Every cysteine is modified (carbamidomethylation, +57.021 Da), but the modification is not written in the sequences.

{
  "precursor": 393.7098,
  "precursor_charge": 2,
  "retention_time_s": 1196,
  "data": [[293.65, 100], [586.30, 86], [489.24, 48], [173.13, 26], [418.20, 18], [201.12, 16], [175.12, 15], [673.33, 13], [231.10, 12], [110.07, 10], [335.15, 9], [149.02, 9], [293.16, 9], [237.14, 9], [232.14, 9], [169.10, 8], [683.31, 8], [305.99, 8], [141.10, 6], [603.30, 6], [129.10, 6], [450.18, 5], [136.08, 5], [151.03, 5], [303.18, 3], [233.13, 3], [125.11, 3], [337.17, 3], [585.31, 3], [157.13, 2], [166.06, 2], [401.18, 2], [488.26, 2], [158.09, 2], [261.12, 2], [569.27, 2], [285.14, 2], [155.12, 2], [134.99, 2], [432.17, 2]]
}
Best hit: LSPANQ(+0.98)R 50%; or LSPAN(+0.98)QR 50%
Too few site-determining ions to place the modification firmly.
Protein match: Transcription intermediary factor 1-beta (TRIM28, Q13263) | Location: 696-702 | Organism: Homo sapiens | Precursor neutral mass: 785.405 Da
Fragment annotation (first sequence): 141.10 = PA-CO internal | 158.09 = y(1)-NH3 | 169.10 = PA internal | 173.13 = a(2) | 175.12 = y(1) | 201.12 = b(2) | 285.14 = y(5)-NH3++ | 293.65 = y(5)++ | 337.17 = y(6)++ | 401.18 = y(3)-NH3 | 418.20 = y(3) | 489.24 = y(4) | 569.27 = y(5)-NH3 | 586.30 = y(5) | 673.33 = y(6)

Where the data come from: Organism of origin: Homo sapiens. Digested with trypsin. The fragmentation method was HCD.